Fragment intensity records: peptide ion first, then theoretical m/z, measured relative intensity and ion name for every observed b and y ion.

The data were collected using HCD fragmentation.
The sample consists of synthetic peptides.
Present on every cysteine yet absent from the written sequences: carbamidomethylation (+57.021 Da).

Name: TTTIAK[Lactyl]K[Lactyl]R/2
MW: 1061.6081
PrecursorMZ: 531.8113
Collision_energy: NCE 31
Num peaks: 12
203.103 25 b2
304.150 8 b3
323.698 4 y4^2
375.235 7 y2
380.240 2 y5^2
417.234 3 b4
430.764 4 y6^2
575.351 19 y3
646.388 100 y4
759.472 36 y5
860.520 51 y6
961.568 2 y7

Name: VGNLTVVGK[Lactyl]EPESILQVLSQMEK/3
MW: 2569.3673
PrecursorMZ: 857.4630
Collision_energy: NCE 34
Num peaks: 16
147.113 62 y1
157.097 22 b2
268.131 25 y4^2
271.140 29 b3
276.155 24 y2
368.189 19 y6^2
407.196 41 y3
485.272 27 b5
584.340 62 b6
622.286 89 y5
735.371 100 y6
834.439 44 y7
962.498 36 y8
1069.589 23 b10
1075.582 57 y9
1501.793 42 y13

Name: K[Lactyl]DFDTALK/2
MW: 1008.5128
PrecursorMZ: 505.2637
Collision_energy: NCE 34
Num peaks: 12
147.113 56 y1
260.197 33 y2
316.150 47 b2
331.234 21 y3
432.282 37 y4
463.219 15 b3
547.309 21 y5
578.246 9 b4
679.293 6 b5
694.377 74 y6
750.330 6 b6
809.404 100 y7

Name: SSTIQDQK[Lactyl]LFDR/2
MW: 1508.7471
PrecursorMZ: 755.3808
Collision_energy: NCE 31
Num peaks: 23
175.071 17 b2
175.119 64 y1
276.119 40 b3
290.146 24 y2
389.203 9 b4
437.214 49 y3
439.740 3 y6^2
497.254 1 y7^2
517.262 2 b5
550.298 35 y4
561.283 14 y8^2
617.825 5 y9^2
632.289 3 b6
668.325 6 b11^2
750.414 24 y5
760.347 1 b7
878.473 30 y6
993.500 77 y7
1073.547 1 b9
1121.559 100 y8
1220.616 1 b10
1234.643 23 y9
1335.690 7 y10

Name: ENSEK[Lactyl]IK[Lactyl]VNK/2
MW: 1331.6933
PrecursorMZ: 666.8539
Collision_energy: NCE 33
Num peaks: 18
147.113 28 y1
244.093 17 b2
261.156 69 y2
331.125 6 b3
360.224 46 y3
437.274 7 y6^2
460.167 2 b4
501.795 1 y7^2
545.311 1 y8^2
560.340 100 y4
660.284 4 b5
673.424 71 y5
773.368 2 b6
873.540 55 y6
973.484 2 b7
1002.583 22 y7
1089.615 39 y8
1203.658 2 y9

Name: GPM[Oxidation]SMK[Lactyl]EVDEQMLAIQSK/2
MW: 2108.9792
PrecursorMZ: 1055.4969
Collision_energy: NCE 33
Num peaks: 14
147.113 61 y1
155.081 47 b2
234.145 69 y2
362.203 61 y3
475.287 82 y4
520.189 17 b5
546.325 100 y5
659.409 28 y6
948.417 30 b8
1047.550 48 y9
1162.577 66 y10
1261.646 40 y11
1390.688 30 y12
1590.804 26 y13

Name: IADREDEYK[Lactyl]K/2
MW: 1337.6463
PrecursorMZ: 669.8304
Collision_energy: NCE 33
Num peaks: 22
147.113 46 y1
185.128 5 b2
300.155 2 b3
347.229 66 y2
415.188 4 b7^2
456.257 5 b4
510.292 17 y3
520.256 20 y7^2
577.770 3 y8^2
585.299 4 b5
596.778 2 b9^2
613.288 12 y9^2
639.335 13 y4
700.326 54 b6
754.362 5 y5
829.369 84 b7
883.404 3 y6
992.432 100 b8
1039.505 3 y7
1154.532 6 y8
1192.548 68 b9
1225.570 9 y9

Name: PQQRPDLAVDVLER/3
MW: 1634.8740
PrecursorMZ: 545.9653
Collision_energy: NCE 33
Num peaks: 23
175.119 58 y1
226.119 37 b2
304.162 10 y2
361.683 77 b6^2
417.246 31 y3
418.225 26 b7^2
453.743 35 b8^2
510.278 11 b4
516.314 62 y4
560.791 22 b10^2
631.341 92 y5
641.859 11 y11^2
705.889 82 y12^2
722.358 21 b6
730.409 59 y6
769.918 100 y13^2
801.446 23 y7
835.442 13 b7
906.479 44 b8
914.531 28 y8
1120.575 11 b10
1126.610 15 y10
1219.643 5 b11

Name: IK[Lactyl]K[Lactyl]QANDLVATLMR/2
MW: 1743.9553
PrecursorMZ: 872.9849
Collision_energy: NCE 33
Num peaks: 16
175.119 96 y1
306.159 14 y2
314.207 64 b2
514.324 16 b3
520.291 10 y4
528.290 12 b8^2
591.328 38 y5
690.397 20 y6
713.419 12 b5
803.481 22 y7
827.462 41 b6
918.508 17 y8
1032.551 29 y9
1103.588 68 y10
1231.646 100 y11
1431.762 67 y12

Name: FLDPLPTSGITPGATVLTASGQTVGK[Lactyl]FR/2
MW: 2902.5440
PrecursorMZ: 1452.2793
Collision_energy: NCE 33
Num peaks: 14
175.119 22 y1
261.160 15 b2
322.187 19 y2
376.187 28 b3
473.239 29 b4
579.325 41 y4
964.521 15 y8
1051.553 31 y9
1122.590 26 y10
1223.638 29 y11
1336.722 20 y12
1536.838 21 y14
1761.949 100 y17
1862.997 28 y18

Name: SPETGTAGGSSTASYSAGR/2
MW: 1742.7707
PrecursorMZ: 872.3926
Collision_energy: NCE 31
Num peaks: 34
175.119 30 y1
185.092 52 b2
232.140 13 y2
303.178 11 y3
314.135 47 b3
390.210 25 y4
415.182 26 b4
472.204 13 b5
522.241 1 y11^2
553.273 14 y5
573.251 12 b6
636.794 1 y14^2
640.305 20 y6
644.289 16 b7
701.310 5 b8
711.342 16 y7
715.829 5 y16^2
758.332 3 b9
780.350 1 y17^2
812.390 21 y8
828.877 16 y18^2
845.364 2 b10
899.422 20 y9
932.396 1 b11
986.454 15 y10
1043.475 28 y11
1100.497 100 y12
1104.480 1 b13
1171.534 54 y13
1191.512 1 b14
1272.582 27 y14
1329.603 41 y15
1430.651 26 y16
1559.693 10 y17

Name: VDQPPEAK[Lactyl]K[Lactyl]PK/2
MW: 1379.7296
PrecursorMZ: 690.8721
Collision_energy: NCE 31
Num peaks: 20
147.113 33 y1
215.103 14 b2
244.166 11 y2
343.161 14 b3
440.214 1 b4
444.282 9 y3
469.235 1 b8^2
471.269 19 y7^2
519.795 100 y8^2
537.267 1 b5
644.398 7 y4
715.435 7 y5
844.477 3 y6
937.463 1 b8
941.530 29 y7
1038.583 58 y8
1137.579 1 b9
1166.642 1 y9
1234.631 1 b10
1281.668 1 y10

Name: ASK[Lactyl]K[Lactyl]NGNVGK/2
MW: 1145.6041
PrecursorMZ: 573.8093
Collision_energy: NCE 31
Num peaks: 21
147.113 37 y1
159.076 13 b2
204.134 100 y2
303.203 28 y3
337.179 30 b5^2
359.193 33 b3
394.717 3 y7^2
472.246 19 b8^2
474.267 21 y5
494.775 45 y8^2
538.291 3 y9^2
559.309 8 b4
588.310 85 y6
673.352 18 b5
730.373 3 b6
788.426 65 y7
844.416 6 b7
943.484 1 b8
988.542 7 y8
1000.506 6 b9
1075.574 3 y9

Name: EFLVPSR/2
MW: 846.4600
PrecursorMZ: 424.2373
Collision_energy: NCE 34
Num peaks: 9
175.119 39 y1
262.151 4 y2
277.118 16 b2
359.204 100 y3
390.202 2 b3
458.272 32 y4
571.356 40 y5
673.356 5 b6
718.425 2 y6